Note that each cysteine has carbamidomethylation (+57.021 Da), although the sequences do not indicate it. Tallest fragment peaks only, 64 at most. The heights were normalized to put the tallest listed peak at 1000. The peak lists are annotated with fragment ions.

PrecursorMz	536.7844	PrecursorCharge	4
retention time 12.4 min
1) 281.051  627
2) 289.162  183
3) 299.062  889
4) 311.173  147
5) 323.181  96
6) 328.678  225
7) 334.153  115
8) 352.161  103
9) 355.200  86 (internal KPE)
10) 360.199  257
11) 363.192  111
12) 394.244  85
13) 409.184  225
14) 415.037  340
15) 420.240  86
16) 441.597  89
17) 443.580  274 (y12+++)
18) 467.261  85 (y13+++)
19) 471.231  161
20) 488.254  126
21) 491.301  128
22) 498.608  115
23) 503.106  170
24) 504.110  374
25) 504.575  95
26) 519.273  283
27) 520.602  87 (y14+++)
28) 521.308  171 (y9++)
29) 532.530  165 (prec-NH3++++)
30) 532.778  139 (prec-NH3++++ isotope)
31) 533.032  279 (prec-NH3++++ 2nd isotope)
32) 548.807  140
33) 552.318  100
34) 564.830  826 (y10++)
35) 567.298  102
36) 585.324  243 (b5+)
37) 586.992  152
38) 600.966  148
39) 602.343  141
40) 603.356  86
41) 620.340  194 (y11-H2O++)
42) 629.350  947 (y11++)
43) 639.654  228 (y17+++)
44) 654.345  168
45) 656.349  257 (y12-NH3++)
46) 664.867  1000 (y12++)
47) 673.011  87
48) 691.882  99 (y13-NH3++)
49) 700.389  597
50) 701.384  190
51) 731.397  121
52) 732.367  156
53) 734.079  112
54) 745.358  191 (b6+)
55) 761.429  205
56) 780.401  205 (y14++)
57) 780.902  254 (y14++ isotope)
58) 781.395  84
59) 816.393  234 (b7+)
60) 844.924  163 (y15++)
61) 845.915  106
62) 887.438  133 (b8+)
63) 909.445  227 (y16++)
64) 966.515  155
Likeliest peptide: KVVEECAAESGRKPESVLR (confidence 99%)
PTMs: only the fixed ones | Monoisotopic mass: 2143.1056 Da | Intensity explained: 45% | Bonds covered: 9 of 18 | Species: Myxococcus xanthus | Precursor neutral mass: 2143.108 Da

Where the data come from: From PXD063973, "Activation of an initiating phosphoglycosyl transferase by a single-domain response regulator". The sample was obtained from Myxococcus xanthus DK 1622. The sample: strain: DK1622 background; material: cells. Cleavage enzyme: trypsin. Mass spectrometer: Orbitrap Exploris 480. Fragmentation method: HCD.